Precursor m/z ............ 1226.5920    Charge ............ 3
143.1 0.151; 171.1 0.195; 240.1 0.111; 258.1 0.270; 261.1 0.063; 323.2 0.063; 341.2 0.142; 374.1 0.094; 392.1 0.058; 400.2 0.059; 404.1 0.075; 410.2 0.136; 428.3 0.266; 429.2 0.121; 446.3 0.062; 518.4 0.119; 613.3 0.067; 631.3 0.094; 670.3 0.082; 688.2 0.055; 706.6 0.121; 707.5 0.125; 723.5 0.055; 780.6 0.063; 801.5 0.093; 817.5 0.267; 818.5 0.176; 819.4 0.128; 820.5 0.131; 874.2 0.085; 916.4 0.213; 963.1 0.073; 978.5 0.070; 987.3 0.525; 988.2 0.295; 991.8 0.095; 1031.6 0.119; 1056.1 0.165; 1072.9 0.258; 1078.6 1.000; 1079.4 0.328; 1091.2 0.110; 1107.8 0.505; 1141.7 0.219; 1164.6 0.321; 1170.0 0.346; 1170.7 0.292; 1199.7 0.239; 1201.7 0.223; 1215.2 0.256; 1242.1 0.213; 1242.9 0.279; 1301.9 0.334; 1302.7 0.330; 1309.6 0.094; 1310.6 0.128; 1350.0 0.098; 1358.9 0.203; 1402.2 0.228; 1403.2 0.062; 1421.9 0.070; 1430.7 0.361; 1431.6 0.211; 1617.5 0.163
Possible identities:
#1 AVSTSPYLGSLSNGYAHPSGTALHYDDVPCVNGSLK [very likely]
Chemical formula: C161H245N43O54S
Theoretical neutral mass: 3676.7468 Da
Precursor mass error: +2.0 ppm
Explained intensity: 42%
Bonds covered: 15 of 35
Protein: Actin filament-associated protein 1 (Afap1, Q80YS6)
Position in protein: 478-513
Taxon: Mus musculus
Measured neutral mass: 3676.754 Da
Peak identities: 1078.6 y31 3+, 987.3 y19 2+, 1170.0 y34 3+, 1301.9 y25 2+, 258.1 b3, 817.5 y8, 428.3 b5-H2O, 916.4 y9, 171.1 b2, 818.5 y8 isotope, 143.1 a2, 341.2 b4-H2O, 410.2 b8 2+, 518.4 y5, 1031.6 y10, 240.1 b3-H2O, 1091.2 y21 2+, 991.8 y29 3+, 1309.6 y12, 801.5 b8-H2O or y23 3+, 404.1 y4, 780.6 y14 2+, 446.3 b5, 688.2 b7-H2O

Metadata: The sample was sourced from Mus musculus. enzyme=trypsin. Instrument = Orbitrap Fusion; fragmentation = HCD. Fragments were measured at unit resolution, so match them within 0.5 m/z.